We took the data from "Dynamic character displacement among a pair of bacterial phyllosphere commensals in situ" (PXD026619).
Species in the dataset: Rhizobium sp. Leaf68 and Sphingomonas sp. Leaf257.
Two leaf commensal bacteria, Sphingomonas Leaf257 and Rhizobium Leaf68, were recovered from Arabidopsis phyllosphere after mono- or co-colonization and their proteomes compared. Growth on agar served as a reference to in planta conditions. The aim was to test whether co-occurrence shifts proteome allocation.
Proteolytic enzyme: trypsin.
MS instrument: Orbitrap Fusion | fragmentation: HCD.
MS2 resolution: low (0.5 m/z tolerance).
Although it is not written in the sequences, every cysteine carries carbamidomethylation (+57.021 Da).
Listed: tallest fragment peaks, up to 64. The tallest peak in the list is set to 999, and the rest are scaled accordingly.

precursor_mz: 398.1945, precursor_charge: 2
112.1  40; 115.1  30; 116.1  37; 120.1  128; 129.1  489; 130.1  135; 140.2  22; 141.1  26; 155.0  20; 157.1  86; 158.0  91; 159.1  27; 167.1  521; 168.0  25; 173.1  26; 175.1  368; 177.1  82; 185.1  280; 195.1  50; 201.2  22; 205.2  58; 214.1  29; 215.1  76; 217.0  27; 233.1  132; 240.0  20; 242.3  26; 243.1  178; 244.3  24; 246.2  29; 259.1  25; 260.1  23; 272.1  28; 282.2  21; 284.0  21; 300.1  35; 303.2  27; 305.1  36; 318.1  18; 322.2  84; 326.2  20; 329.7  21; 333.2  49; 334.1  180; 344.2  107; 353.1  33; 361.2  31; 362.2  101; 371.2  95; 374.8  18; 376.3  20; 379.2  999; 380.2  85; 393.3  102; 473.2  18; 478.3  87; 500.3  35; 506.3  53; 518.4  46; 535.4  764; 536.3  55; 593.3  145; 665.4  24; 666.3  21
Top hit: EMGVGFR (99%)
Mods: none
Monoisotopic mass: 794.3745 Da
Precursor error: -0.1 ppm
Precursor neutral mass: 794.374 Da
Order not shown by the fragments: E1-M2
Labelled peaks: 120.1 imm(F), 157.1 y1-H2O+, 158.0 y1-NH3+, 175.1 y1+, 233.1 a2+, 243.1 b2-H2O+, 300.1 b3-H2O+, 318.1 b3+, 322.2 y2+, 361.2 y3-H2O+, 362.2 y3-NH3+, 379.2 y3+, 380.2 y3+ M+1, 478.3 y4+, 535.4 y5+, 536.3 y5+ M+1, 593.3 a6+